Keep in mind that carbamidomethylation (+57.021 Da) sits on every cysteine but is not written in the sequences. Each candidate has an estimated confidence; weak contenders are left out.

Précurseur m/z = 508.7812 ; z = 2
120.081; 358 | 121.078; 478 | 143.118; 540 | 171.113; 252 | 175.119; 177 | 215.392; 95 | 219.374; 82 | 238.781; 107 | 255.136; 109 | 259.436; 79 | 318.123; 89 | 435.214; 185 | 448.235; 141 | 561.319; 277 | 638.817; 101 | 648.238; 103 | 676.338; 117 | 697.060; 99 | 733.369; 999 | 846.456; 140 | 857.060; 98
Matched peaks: 733.369 = y6, 143.118 = a2, 561.319 = y4, 171.113 = b2, 175.119 = y1, 448.235 = y3, 846.456 = y7, 318.123 = y2-NH3
Proposed peptides:
#1 GLIGDIICR, probability 0.99
PTMs: only the fixed ones
Bonds covered: 5 of 8
Source protein: Nucleoside diphosphate kinase (LOC112279074, A9T4T4)
Residues: 19-27
Taxon: Physcomitrium patens
Residues the ladder does not order: G1-L2, G4-D5, I7-C8

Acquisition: This sample is of Physcomitrium patens origin. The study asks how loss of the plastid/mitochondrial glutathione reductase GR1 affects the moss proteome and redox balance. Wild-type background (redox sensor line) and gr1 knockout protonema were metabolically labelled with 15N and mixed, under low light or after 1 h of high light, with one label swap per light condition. Digestion was done with trypsin. The peptide ions were fragmented by HCD; the mass spectrometer was Q Exactive.